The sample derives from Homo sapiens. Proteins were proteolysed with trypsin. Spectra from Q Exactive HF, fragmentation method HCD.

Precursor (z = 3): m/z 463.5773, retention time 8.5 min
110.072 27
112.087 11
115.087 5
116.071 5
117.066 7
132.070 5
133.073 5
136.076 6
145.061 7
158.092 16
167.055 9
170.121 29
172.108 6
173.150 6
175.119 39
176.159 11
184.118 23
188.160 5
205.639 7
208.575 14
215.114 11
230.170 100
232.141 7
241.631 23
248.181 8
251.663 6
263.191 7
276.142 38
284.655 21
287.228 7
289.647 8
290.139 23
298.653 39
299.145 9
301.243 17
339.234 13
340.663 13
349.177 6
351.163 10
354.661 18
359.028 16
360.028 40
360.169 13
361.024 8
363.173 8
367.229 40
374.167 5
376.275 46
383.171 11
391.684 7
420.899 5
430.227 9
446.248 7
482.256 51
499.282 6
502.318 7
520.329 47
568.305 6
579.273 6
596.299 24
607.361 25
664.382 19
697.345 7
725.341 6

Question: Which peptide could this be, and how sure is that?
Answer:
1. (+229.16)-HDNEGSGSK(+229.16) 0.99

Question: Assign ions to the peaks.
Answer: imm(H) 110.072, int. GS-CO 117.066, int. GS 145.061, b1++ 184.118, cleaved tag 230.170, b2++ 241.631, y3-H2O++ 251.663, b3-H2O++ 289.647, b3-NH3++ 290.139, b3++ 298.653, a1+ 339.234, b4-NH3++ 354.661, b4++ 363.173, b1+ 367.229, y1+ 376.275, b5-NH3++ 383.171, b5++ 391.684, b2+ 482.256, y3-H2O+ 502.318, y3+ 520.329, a3+ 568.305, b3-NH3+ 579.273, b3+ 596.299, y4+ 607.361, y5+ 664.382, a4+ 697.345, b4+ 725.341

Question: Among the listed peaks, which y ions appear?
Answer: y1, y3, y4 and y5.

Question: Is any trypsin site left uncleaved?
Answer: No missed cleavages.